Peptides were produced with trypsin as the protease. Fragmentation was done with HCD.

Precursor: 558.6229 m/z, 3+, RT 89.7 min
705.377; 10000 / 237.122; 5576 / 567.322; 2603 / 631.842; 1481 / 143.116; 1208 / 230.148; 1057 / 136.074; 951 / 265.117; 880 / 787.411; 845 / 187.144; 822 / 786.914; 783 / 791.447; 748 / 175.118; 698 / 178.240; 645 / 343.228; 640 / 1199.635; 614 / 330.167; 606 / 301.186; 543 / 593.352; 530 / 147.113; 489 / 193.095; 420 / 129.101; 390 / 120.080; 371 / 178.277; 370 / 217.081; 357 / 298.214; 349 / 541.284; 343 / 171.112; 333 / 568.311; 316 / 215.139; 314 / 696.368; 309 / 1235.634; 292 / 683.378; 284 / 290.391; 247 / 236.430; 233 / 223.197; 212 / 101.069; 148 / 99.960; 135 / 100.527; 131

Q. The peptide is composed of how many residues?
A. Length: 13 residues.

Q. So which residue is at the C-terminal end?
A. Arginine (R)

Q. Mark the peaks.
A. y1 +R at 175.118, y5 at 593.352, y7 +PT at 791.447, y9++ +WR at 567.322, y10++ +E at 631.842, y11++ +F at 705.377, y12++ +Y at 786.914, b2 +TY at 265.117, y11-H2O++ at 696.368, a2 at 237.122, internal WRPT at 541.284, imm. F at 120.080, imm. Y at 136.074, y12++ 13C at 787.411

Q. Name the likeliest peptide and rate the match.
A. TYFEWRPTPAIHR
Certainty: very strong, 99%

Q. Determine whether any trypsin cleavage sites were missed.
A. Missed sites: 0.